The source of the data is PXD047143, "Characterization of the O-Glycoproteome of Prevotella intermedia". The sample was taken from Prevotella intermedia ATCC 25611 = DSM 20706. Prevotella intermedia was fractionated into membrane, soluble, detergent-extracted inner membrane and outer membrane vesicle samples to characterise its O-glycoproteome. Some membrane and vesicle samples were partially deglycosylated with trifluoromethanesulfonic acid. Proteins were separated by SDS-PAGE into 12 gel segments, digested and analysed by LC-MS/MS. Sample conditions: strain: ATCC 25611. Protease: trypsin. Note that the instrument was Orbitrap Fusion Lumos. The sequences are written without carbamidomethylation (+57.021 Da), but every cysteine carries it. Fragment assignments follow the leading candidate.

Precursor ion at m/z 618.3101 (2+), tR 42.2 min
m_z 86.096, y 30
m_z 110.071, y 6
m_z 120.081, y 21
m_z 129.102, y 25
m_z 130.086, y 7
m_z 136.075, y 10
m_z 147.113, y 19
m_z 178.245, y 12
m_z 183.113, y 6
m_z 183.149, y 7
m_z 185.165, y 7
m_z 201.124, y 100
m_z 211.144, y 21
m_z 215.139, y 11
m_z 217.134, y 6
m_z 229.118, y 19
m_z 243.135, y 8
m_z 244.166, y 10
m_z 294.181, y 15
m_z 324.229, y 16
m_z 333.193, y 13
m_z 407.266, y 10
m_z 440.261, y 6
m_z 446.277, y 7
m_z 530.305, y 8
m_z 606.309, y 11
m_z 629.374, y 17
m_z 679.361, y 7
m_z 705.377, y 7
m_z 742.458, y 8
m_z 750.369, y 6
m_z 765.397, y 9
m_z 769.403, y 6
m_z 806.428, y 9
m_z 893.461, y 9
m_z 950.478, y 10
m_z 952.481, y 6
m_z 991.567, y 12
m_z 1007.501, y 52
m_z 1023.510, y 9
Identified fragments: imm. L/I 86.10, y(1)-H2O 129.10, y(1)-NH3 130.09, y(1) 147.11, a(2) 201.12, b(2) 229.12, y(2) 333.19, y(3) 446.28, y(4) 606.31, y(5) 705.38, y(6) 806.43, y(7) 893.46, y(8) 950.48, y(9) 1007.50
Best hit: DLGGSTVCLWK 99%
Modifications: only the fixed ones | Chemical formula: C54H86N14O17S | Bond coverage: 9 of 10 | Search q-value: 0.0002 | Precursor neutral mass: 1234.606 Da | Order taken from the database: D1-L2